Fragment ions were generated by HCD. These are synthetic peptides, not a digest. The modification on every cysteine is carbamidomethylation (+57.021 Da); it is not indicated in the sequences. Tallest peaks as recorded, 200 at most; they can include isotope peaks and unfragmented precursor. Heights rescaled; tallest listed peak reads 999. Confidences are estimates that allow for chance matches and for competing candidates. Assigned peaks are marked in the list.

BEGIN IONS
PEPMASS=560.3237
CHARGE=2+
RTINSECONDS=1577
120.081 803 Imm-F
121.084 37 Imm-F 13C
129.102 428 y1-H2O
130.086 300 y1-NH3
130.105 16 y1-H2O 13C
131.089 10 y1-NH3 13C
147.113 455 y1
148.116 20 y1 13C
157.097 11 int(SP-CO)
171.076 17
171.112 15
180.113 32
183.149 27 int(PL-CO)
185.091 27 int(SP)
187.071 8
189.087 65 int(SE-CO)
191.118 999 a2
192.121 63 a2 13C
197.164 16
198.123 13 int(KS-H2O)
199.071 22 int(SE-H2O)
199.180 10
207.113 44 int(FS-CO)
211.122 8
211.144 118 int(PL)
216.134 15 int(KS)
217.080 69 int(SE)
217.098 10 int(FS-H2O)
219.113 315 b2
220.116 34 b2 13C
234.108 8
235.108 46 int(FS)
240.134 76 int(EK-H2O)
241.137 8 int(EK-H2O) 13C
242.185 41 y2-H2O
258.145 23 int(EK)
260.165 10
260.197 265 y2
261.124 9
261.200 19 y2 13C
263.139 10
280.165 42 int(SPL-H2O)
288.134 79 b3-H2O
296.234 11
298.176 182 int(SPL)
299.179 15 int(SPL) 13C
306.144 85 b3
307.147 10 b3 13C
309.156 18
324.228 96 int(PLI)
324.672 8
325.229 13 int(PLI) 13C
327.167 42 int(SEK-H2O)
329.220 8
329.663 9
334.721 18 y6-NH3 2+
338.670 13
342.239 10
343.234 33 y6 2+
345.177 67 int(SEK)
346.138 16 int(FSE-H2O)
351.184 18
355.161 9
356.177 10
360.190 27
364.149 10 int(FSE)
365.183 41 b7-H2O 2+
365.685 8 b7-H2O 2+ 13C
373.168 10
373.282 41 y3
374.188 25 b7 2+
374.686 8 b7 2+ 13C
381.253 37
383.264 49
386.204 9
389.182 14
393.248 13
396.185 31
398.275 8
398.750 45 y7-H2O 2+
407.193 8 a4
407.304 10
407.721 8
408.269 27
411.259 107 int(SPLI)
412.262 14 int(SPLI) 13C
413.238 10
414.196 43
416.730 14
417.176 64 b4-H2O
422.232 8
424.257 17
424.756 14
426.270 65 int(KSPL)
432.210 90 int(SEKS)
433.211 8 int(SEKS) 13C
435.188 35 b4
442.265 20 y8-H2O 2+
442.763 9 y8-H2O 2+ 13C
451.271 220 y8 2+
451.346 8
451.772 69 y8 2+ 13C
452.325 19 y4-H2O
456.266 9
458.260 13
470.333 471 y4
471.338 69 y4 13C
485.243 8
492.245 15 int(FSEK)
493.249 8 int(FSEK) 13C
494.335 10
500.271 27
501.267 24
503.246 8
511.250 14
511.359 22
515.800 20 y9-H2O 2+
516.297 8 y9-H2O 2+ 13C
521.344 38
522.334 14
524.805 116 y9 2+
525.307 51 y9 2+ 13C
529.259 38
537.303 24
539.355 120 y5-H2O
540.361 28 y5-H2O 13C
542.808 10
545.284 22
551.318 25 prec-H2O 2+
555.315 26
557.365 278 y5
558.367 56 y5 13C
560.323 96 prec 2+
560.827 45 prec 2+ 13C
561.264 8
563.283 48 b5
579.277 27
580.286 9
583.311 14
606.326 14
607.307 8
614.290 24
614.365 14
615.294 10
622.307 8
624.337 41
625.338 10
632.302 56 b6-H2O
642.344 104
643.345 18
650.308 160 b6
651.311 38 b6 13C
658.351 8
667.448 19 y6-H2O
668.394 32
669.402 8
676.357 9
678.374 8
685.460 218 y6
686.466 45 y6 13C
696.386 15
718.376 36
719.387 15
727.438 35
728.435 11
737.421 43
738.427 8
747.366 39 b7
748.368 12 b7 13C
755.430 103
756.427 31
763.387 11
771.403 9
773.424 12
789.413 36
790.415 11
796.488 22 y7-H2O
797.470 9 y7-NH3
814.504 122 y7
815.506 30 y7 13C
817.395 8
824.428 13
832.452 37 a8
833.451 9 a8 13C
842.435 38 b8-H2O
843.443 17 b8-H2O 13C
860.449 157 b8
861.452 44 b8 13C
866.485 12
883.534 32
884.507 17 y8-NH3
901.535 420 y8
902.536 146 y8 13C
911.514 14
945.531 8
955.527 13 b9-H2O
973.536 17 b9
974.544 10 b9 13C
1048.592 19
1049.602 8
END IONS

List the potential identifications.
AFSEKSPLIK
Estimated confidence: 99%
Other candidates: -

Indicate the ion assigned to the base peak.
The signal at m/z 191.118 is annotated a2: the first 2 residues (AF), charge 1+, minus CO.

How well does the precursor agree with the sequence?
Compared with the calculated m/z (560.3241), the error amounts to -0.6 ppm.

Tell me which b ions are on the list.
b2, b3, b4, b5, b6, b7, b8 and b9.